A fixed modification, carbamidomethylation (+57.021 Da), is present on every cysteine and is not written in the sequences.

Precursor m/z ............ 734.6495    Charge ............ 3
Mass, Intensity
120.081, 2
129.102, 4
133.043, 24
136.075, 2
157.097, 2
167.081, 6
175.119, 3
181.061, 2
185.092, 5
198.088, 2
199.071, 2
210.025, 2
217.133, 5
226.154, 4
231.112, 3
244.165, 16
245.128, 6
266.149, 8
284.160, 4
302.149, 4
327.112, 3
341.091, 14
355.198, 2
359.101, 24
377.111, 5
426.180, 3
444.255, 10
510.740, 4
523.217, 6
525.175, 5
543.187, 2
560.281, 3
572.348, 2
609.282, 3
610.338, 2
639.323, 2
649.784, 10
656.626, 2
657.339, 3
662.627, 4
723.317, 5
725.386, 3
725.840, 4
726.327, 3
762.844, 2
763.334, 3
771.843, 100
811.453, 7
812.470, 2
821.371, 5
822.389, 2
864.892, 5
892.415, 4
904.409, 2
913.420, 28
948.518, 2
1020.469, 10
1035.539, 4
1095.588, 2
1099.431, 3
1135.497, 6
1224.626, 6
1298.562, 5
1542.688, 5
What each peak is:
mz,ion
175.119,y1
444.255,y4
572.348,y5
892.415,y7
1020.469,y9
510.740,y9^2
1135.497,y10
1298.562,y11
649.784,y11^2
723.317,y12^2
1542.688,y13
771.843,y13^2
821.371,y14^2
864.892,y15^2
913.420,y16^2
609.282,y16^3
662.627,y17^3
377.111,b3
762.844,y13-H2O^2
763.334,y13-NH3^2
904.409,y16-H2O^2
199.071,b2-H2O
359.101,b3-H2O
543.187,b5-H2O
157.097,PS-CO internal
167.081,PS-H2O internal
185.092,PS internal
217.133,PF-CO internal
226.154,KP internal
245.128,PF internal
266.149,PSV-H2O internal
284.160,PSV internal
523.217,PFYD internal
120.081,Imm-F
133.043,Imm-C(cam)
136.075,Imm-Y
Plausible peptides:
1. ESCPSVPFYDGACCKPTAR	0.99
Mods: only the fixed ones; Calculated mass: 2200.9340 Da; Error: -3.3 ppm; Share of listed intensity explained: 74%; Cleavages seen: 13 of 18; From protein: Uncharacterized protein (BN1205_001260, B6KHP1); Species: Toxoplasma gondii; Neutral mass: 2200.927 Da; Order not shown by the fragments: E1-S2, G11-A12, P16-A18

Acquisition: organism=Toxoplasma gondii RH. About 2 billion tachyzoites given 150 µM biotin for 24 h, lysed in RIPA, streptavidin magnetic bead enrichment, on-bead trypsin digestion, C18 desalting; nano-UPLC C18 30-min gradient, Q Exactive DDA top-20 HCD, positive mode. Conditions of this sample: strain: RH Δku80 TATi; material: tachyzoites; treatment: biotin; dose: 150 µM; time: 24 h; medium: ED1 medium in human foreskin fibroblasts; extract: streptavidin pulldown. Cleavage enzyme: trypsin. Spectrometer: Q Exactive.